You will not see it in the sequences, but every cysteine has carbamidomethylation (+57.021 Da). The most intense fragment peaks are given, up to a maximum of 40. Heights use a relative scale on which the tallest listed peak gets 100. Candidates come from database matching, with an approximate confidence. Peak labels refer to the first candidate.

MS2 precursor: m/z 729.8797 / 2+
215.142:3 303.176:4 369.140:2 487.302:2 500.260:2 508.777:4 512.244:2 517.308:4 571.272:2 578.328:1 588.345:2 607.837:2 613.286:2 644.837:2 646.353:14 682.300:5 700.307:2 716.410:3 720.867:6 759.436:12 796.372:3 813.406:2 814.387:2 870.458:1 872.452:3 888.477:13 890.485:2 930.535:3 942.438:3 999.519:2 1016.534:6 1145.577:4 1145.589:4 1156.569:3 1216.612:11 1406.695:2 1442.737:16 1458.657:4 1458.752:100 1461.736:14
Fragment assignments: y2+ (303.176), y3+ (517.308), y4+ (646.353), y5+ (759.436), y6+ (888.477), y7+ (1016.534), y7++ (508.777), y8+ (1145.577), y9+ (1216.612), b5+ (571.272), b6+ (700.307), b7+ (813.406), b8+ (942.438), b9+ (1156.569), y6-H2O+ (870.458), y7-NH3+ (999.519), y7-NH3++ (500.260), b6-H2O+ (682.300), b7-NH3+ (796.372), parent-H2O++ (720.867)
Best hit: ELAEQELEK(+86.04)QR
Probability correct: 0.90
Modifications: hydroxyisobutyrylation on K9
Mass error: +5.9 ppm
Taxon: Mus musculus
Precursor neutral mass: 1457.745 Da

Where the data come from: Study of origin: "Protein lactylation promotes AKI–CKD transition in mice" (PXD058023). Organism: Mus musculus. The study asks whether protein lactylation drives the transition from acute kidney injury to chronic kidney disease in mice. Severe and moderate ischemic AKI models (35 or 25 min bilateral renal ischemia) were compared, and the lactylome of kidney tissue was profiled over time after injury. Recorded for this sample: material: kidney. Enzymatic digestion was performed using trypsin. The instrument was timsTOF Pro. Fragment peaks have been charge-reduced to 1+ wherever their charge could be determined.